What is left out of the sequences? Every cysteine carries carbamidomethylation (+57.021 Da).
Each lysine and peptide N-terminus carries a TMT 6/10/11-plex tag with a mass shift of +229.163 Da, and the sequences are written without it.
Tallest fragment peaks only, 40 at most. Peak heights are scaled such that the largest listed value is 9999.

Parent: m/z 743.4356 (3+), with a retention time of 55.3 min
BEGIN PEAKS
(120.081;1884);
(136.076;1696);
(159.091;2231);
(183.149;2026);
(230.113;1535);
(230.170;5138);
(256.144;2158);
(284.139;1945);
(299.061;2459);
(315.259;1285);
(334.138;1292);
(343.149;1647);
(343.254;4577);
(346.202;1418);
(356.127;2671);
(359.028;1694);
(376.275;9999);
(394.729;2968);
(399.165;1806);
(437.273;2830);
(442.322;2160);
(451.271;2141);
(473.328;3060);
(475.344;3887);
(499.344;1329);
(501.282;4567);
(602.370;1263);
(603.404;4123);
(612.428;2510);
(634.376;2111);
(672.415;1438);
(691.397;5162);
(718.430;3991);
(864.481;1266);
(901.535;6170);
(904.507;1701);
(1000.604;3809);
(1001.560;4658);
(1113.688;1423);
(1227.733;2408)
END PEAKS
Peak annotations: 136.076 [imm(Y)]; 159.091 [imm(W)]; 230.170 [cleaved tag]; 256.144 [PW-CO internal]; 284.139 [PW internal]; 315.259 [a1]; 343.254 [b1]; 376.275 [y1]; 399.165 [PWD internal]; 475.344 [y2]; 501.282 [y6(2+)]; 603.404 [y3]; 634.376 [b3]; 691.397 [b4]; 718.430 [y4]; 901.535 [b6]; 904.507 [y5]; 1000.604 [b7]; 1001.560 [y6]; 1113.688 [b8]; 1227.733 [b9]
Proposed peptide: LYQGPIVLNPWDQVK (very strong)
Modifications: only the fixed ones
Elemental formula: C100[13C]8H168N22[15N]2O26
Share of listed intensity explained: 67%
Bond coverage: 12 of 14
Protein's organism: Bos taurus
Measured neutral mass: 2227.285 Da
Cleavage: one end was not made by the enzyme
Order not fixed by the main ion series: Y2-Q3, P5-I6

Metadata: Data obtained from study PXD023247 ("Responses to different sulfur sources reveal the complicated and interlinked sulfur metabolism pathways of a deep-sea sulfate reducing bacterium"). Sample origin: Oceanidesulfovibrio marinus. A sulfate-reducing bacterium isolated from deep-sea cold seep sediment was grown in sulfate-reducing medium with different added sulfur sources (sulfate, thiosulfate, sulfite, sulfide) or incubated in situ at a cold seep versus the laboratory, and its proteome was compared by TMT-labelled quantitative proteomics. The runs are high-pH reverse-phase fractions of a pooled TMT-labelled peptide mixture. The sample: run type: fraction series; strain: CS1; material: cells. Proteolysis: trypsin. Measured on Q Exactive Plus (HCD).